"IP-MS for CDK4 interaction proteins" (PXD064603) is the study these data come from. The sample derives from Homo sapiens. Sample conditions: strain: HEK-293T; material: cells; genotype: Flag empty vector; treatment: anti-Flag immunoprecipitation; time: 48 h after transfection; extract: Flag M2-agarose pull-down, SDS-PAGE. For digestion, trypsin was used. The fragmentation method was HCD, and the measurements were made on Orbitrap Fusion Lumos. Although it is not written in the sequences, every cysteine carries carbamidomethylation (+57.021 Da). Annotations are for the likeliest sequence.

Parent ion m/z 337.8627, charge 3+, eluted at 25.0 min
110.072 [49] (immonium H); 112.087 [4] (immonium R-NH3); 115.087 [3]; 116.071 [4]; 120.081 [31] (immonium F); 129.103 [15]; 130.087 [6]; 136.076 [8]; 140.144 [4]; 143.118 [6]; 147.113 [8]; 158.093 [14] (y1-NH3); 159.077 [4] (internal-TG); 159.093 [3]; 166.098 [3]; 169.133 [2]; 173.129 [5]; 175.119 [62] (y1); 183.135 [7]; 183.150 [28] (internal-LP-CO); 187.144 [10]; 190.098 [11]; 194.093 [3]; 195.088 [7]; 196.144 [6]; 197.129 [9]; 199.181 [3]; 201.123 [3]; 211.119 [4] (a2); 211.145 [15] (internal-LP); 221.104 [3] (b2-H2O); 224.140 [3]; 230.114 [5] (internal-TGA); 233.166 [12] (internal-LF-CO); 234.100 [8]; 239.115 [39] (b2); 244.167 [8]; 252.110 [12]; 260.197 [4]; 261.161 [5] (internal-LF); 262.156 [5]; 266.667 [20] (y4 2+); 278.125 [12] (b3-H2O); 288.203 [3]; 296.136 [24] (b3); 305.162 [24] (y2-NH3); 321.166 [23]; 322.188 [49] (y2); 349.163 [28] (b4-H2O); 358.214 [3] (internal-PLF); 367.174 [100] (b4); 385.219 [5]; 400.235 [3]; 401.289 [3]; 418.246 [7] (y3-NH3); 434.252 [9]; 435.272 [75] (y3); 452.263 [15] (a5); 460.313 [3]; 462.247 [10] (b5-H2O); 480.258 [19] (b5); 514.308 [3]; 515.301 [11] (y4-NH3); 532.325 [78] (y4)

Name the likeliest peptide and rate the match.
HTGALPLFR
Match confidence: very high
Alternatives: none in contention

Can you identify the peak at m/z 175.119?
m/z 175.119 is assigned as y1, that is, the last residue (R), charge 1+.